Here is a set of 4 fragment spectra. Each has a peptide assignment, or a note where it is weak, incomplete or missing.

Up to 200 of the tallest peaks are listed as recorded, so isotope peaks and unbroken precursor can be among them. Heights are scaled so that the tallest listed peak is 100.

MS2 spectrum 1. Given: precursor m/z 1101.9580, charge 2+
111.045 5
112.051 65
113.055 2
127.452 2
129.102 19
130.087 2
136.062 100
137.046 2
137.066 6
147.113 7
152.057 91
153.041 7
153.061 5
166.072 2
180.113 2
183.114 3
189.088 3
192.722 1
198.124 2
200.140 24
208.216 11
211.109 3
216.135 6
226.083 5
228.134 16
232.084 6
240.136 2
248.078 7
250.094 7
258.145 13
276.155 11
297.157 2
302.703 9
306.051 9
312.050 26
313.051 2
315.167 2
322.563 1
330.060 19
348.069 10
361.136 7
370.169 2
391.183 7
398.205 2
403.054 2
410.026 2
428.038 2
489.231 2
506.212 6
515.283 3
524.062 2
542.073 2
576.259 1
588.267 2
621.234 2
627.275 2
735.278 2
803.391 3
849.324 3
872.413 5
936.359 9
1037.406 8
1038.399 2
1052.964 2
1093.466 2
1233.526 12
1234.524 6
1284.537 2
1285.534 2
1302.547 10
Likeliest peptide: NLSTGDSKS(+79.97)PVTSNNDDDEK
Conf.: 99%
Runners-up: none close
Identified fragments: 200.140 (a2), 129.102 (y1-H2O), 228.134 (b2), 258.145 (y2-H2O), 1233.526 (y11), 276.155 (y2), 1302.547 (y12-H3PO4), 936.359 (y8), 1037.406 (y9), 147.113 (y1), 361.136 (int. STGD), 391.183 (y3), 506.212 (y4), 1234.524 (y11 iso1), 872.413 (b9-H3PO4), 849.324 (y7), 211.109 (b2-NH3), 803.391 (b8), 735.278 (y6), 297.157 (b3-H2O), 130.087 (y1-NH3), 315.167 (b3), 621.234 (y5), 398.205 (b4-H2O), 1052.964 (prec-H3PO4++), 588.267 (b6)

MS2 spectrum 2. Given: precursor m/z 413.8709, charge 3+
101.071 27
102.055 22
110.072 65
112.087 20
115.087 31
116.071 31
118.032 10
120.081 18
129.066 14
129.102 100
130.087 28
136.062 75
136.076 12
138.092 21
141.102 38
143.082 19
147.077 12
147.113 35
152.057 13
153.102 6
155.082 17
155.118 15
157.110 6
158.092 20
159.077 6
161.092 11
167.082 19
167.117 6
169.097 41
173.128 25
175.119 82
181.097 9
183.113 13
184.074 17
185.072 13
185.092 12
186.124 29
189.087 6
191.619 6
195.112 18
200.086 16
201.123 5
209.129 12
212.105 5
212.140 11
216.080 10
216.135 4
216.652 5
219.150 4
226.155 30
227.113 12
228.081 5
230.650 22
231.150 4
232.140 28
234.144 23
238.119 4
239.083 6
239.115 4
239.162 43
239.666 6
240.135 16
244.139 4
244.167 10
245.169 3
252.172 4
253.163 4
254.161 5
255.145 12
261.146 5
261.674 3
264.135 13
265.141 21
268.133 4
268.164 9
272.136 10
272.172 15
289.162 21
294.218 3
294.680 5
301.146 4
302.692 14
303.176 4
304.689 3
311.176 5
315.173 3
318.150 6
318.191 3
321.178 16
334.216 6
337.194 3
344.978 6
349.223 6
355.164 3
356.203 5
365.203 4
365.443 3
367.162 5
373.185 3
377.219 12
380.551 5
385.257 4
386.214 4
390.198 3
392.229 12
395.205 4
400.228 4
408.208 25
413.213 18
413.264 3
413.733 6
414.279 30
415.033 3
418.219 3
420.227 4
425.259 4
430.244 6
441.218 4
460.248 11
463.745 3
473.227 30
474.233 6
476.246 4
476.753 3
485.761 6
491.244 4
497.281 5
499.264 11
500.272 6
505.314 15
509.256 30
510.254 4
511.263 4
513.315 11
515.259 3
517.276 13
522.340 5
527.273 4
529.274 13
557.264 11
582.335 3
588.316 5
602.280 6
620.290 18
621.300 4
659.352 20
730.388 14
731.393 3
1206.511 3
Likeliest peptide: KPPS(+79.97)IQTSSSK
Conf.: 99%
Runners-up: none close
Identified fragments: 129.102 (y1-H2O), 147.113 (y1), 226.155 (b2), 509.256 (y5), 130.087 (y1-NH3), 101.071 (immonium Q), 408.208 (y4), 234.144 (y2), 620.290 (y6-NH3), 321.178 (y3), 505.314 (b5-H3PO4), 209.129 (b2-NH3), 392.229 (b4-H3PO4), 161.092 (y3++), 153.102 (b3-H2O++), 491.244 (y5-H2O), 216.135 (y2-H2O), 253.163 (b5-H3PO4++), 390.198 (y4-H2O)

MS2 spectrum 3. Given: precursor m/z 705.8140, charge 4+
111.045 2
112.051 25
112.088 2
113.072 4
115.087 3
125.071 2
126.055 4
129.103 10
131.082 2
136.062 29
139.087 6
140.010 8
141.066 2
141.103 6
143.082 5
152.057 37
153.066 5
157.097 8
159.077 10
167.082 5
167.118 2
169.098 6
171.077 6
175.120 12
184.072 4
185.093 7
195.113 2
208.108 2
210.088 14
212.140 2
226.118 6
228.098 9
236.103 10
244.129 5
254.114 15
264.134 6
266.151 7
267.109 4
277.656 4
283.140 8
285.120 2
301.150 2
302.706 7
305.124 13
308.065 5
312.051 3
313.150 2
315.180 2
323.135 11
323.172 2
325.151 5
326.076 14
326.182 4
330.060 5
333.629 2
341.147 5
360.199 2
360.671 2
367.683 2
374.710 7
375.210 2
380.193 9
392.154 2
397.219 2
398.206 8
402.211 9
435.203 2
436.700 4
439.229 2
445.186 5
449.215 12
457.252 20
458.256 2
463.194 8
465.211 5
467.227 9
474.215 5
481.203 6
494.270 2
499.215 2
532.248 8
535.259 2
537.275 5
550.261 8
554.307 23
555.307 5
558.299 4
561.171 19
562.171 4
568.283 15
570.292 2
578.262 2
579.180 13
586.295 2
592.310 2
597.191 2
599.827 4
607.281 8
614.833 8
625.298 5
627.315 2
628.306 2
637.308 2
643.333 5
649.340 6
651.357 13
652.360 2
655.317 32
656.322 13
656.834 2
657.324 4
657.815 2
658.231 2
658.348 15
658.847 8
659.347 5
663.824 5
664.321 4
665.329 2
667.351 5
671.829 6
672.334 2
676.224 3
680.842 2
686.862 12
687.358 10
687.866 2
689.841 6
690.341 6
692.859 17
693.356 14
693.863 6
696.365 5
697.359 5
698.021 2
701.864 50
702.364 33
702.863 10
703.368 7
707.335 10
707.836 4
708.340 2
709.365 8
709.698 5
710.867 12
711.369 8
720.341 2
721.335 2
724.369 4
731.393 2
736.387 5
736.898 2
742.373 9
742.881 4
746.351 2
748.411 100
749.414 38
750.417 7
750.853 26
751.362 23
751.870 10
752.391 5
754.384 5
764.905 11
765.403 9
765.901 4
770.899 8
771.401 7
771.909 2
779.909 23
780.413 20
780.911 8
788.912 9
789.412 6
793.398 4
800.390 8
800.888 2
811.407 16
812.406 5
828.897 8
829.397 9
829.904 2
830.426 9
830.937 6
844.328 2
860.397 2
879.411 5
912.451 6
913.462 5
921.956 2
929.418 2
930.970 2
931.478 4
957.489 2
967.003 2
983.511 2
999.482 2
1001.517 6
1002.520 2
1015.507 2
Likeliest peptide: ASS(+79.97)PSSPPAGGSTGVSSARPSS(+79.97)PPPPGGAR
Conf.: 70%
Runners-up: ASS(+79.97)PSSPPAGGSTGVSSARPS(+79.97)SPPPPGGAR (prob. 25%)
Identified fragments (first sequence): 748.411 (y8), 701.864 (y15-H3PO4++), 749.414 (y8 iso1), 702.364 (y15-H3PO4++ iso1), 655.317 (y13-NH3++), 750.853 (y15++), 554.307 (y6), 779.909 (y17-H3PO4++), 780.413 (y17-H3PO4++ iso1), 457.252 (y5), 658.348 (y14-H3PO4++), 326.076 (b3), 579.180 (b6-H2O), 651.357 (y7), 175.120 (y1), 129.103 (int. GV-CO), 702.863 (y15-H3PO4++ iso2), 159.077 (b2), 467.227 (int. PPAGGS), 829.397 (y17++ iso1), 830.426 (y18-H3PO4++), 402.211 (int. SSAR), 380.193 (int. PPAGG), 228.098 (b3-H3PO4), 550.261 (y11++), 157.097 (int. GV), 828.897 (y17++), 800.390 (y16++), 614.833 (y13-H3PO4++), 780.911 (y17-H3PO4++ iso2), 283.140 (int. PAGG), 658.847 (y14-H3PO4++ iso1), 703.368 (y15-H3PO4++ iso3), 185.093 (int. PS), 266.151 (int. PPA), 750.417 (y8 iso2), 374.710 (y8++), 1001.517 (y11-H3PO4), 141.103 (int. PA-CO), 169.098 (int. PA), 226.118 (int. PAG), 659.347 (y14-H3PO4++ iso2), 325.151 (b4-H3PO4), 167.082 (int. PS-H2O), 308.065 (b3-H2O), 663.824 (y13++), 244.129 (int. GVS), 879.411 (y18++), 555.307 (y6 iso1), 537.275 (y6-NH3), 326.182 (y7++), 664.321 (y13++ iso1), 277.656 (y6++), 931.478 (y21-H3PO4++ iso1), 315.180 (int. SAR), 323.172 (int. PPAG), 652.360 (y7 iso1), 167.118 (int. PP-CO), 141.066 (b2-H2O), 844.328 (b9-H2O), 829.904 (y17++ iso2), 731.393 (y8-NH3), 375.210 (y8++ iso1), 930.970 (y21-H3PO4++), 1002.520 (y11-H3PO4 iso1), 360.199 (y4), 195.113 (int. PP), 131.082 (a2), 499.215 (b6-H3PO4), 112.088 (immonium R-NH3), 800.888 (y16++ iso1), 628.306 (y12++), 458.256 (y5 iso1), 597.191 (b6)

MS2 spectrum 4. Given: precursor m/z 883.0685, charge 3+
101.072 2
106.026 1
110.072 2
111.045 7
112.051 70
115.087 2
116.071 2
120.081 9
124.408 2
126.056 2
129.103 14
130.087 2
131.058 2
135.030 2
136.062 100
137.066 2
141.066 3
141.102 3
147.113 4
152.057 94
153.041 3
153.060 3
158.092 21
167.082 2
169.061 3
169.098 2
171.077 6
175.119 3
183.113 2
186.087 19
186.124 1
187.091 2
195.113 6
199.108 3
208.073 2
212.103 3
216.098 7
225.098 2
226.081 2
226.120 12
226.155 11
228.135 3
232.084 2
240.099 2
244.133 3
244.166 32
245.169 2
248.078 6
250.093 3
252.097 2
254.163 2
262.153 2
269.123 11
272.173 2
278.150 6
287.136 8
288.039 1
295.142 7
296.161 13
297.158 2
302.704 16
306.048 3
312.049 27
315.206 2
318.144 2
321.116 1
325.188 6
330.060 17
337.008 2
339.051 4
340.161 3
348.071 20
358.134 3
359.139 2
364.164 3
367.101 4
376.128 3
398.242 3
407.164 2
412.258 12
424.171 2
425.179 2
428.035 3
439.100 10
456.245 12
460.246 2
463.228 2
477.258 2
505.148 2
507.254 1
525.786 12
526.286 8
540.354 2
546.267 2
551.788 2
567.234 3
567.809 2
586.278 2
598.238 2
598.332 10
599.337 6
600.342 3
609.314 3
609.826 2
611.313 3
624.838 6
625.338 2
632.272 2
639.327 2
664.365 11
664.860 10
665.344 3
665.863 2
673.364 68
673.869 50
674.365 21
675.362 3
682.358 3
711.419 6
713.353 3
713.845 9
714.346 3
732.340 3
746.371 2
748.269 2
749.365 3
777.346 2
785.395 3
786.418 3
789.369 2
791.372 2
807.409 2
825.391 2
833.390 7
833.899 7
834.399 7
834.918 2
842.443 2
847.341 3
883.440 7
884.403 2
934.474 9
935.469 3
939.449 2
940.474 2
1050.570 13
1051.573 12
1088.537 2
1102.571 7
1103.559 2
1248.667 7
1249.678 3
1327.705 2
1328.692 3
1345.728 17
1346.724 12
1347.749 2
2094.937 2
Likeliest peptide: NATS(+79.97)S(+79.97)PQVTNAAPPTPNQGNKPAPK
Conf.: 65%
Runners-up: NAT(+79.97)SS(+79.97)PQVTNAAPPTPNQGNKPAPK (prob. 20%); NATSS(+79.97)PQVT(+79.97)NAAPPTPNQGNKPAPK (prob. 5%)
Identified fragments (first sequence): 673.364 (y13++), 673.869 (y13++ iso1), 244.166 (y2), 674.365 (y13++ iso2), 158.092 (a2), 186.087 (b2), 1345.728 (y13), 129.103 (y1-H2O), 296.161 (int. PPT), 1050.570 (y10), 525.786 (y10++), 1051.573 (y10 iso1), 1346.724 (y13 iso1), 412.258 (y4), 226.155 (y2-H2O), 269.123 (b3-H2O), 664.365 (y13-H2O++), 287.136 (b3), 526.286 (y10++ iso1), 1248.667 (y12), 325.188 (int. PQV), 711.419 (y7), 624.838 (y12++), 278.150 (int. PPT-H2O), 147.113 (y1), 169.061 (b2-NH3), 1249.678 (y12 iso1), 847.341 (b8-H3PO4), 1328.692 (y13-NH3), 340.161 (int. PNQ), 611.313 (int. PQVTNA), 187.091 (b2 iso1), 540.354 (y5), 748.269 (b7-H3PO4), 245.169 (y2 iso1), 1327.705 (y13-H2O), 315.206 (y3), 130.087 (y1-NH3), 477.258 (y9++), 625.338 (y12++ iso1), 1088.537 (y21-H2O++), 567.809 (y11-NH3++), 101.072 (immonium Q), 507.254 (int. PPTPN)

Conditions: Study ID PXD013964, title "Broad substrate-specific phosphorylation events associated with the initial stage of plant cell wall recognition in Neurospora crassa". Sample organism: Neurospora crassa. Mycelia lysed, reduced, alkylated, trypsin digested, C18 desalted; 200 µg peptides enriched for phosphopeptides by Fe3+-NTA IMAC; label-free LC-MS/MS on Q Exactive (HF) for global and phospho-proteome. Protease for the digest: trypsin.